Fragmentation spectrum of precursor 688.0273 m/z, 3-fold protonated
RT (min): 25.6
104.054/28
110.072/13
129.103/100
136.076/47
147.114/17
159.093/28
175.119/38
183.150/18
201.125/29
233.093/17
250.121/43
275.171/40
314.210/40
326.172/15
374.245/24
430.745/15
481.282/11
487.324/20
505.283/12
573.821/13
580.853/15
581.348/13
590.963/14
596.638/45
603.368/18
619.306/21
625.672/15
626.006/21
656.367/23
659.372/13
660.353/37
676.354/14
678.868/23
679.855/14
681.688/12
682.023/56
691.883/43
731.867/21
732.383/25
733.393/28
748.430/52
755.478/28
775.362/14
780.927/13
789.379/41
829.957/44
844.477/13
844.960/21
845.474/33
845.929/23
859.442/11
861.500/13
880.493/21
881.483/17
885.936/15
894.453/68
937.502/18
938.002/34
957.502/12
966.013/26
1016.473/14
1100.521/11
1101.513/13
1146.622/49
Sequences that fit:
- MGNTYIAPGRMDPEKIIR, 0.99
Theoretical neutral mass: 2061.0500 Da
Error: +4.9 ppm
Share of listed intensity explained: 27%
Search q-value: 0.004
Protein match: TldD protein (SAMN02745219_01738, A0A1M6GHM3)
Residues: 345-362
Residues whose order the peaks leave open: N3-T4, P8-D12, P13-I17
Identified fragments:
104.054/28 <imm(M)>
110.072/13 <unassigned>
129.103/100 <unassigned>
136.076/47 <imm(Y)>
147.114/17 <unassigned>
159.093/28 <unassigned>
175.119/38 <y1>
183.150/18 <unassigned>
201.125/29 <unassigned>
233.093/17 <unassigned>
250.121/43 <unassigned>
275.171/40 <unassigned>
314.210/40 <unassigned>
326.172/15 <unassigned>
374.245/24 <unassigned>
430.745/15 <unassigned>
481.282/11 <unassigned>
487.324/20 <unassigned>
505.283/12 <unassigned>
573.821/13 <unassigned>
580.853/15 <unassigned>
581.348/13 <unassigned>
590.963/14 <unassigned>
596.638/45 <unassigned>
603.368/18 <unassigned>
619.306/21 <unassigned>
625.672/15 <unassigned>
626.006/21 <unassigned>
656.367/23 <y11^2+>
659.372/13 <unassigned>
660.353/37 <unassigned>
676.354/14 <unassigned>
678.868/23 <unassigned>
679.855/14 <unassigned>
681.688/12 <unassigned>
682.023/56 <prec-18^3+>
691.883/43 <y12^2+>
731.867/21 <unassigned>
732.383/25 <unassigned>
733.393/28 <unassigned>
748.430/52 <y13^2+>
755.478/28 <y6>
775.362/14 <unassigned>
780.927/13 <unassigned>
789.379/41 <unassigned>
829.957/44 <y14^2+>
844.477/13 <unassigned>
844.960/21 <unassigned>
845.474/33 <unassigned>
845.929/23 <unassigned>
859.442/11 <unassigned>
861.500/13 <unassigned>
880.493/21 <unassigned>
881.483/17 <unassigned>
885.936/15 <unassigned>
894.453/68 <unassigned>
937.502/18 <y16^2+>
938.002/34 <y16^2+ isotope>
957.502/12 <y17-17^2+>
966.013/26 <y17^2+>
1016.473/14 <unassigned>
1100.521/11 <unassigned>
1101.513/13 <unassigned>
1146.622/49 <unassigned>

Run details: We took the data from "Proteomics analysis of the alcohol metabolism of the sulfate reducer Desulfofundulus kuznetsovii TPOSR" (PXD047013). Derived from Desulfofundulus sp. TPOSR. Recorded for this sample: strain: TPOSR (DSM 110707); genome: GCF_011393055.1; material: cells; treatment: lactate (20 mM) as electron donor; time: mid-exponential phase. The digesting enzyme was trypsin. Run on Orbitrap Exploris 480, fragmented with HCD.